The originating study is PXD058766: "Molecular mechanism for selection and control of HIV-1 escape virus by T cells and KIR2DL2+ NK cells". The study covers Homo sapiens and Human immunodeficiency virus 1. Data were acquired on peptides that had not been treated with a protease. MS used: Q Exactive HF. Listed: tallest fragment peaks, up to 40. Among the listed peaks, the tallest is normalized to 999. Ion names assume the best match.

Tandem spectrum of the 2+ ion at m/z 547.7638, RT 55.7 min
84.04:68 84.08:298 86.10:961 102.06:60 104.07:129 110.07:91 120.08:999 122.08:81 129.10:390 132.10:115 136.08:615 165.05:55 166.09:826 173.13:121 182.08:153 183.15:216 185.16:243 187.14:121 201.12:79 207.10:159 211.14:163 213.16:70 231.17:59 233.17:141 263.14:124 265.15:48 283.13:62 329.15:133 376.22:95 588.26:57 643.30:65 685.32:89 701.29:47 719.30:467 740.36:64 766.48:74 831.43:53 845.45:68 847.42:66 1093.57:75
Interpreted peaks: 166.09 (y1 +F), 376.22 (y3 +PI), 588.26 (b5), 719.30 (b6 +M), 701.29 (b6-H2O), 183.15 (internal PI-CO), 211.14 (internal PI), 84.04 (imm(E-H2O)), 84.08 (imm(K-NH3)), 86.10 (imm(L/I)), 102.06 (imm(E)), 120.08 (imm(F))
Ranked matches:
- NTKDEMPIF | 90%
Chemical formula: C48H75N11O16S
Monoisotopic mass: 1093.5114 Da
Precursor mass error: +1.5 ppm
Explained intensity: 55%
Cleavages seen: 3 of 8
Source protein: E3 ubiquitin-protein ligase DZIP3 (DZIP3, Q86Y13)
Observed mass: 1093.513 Da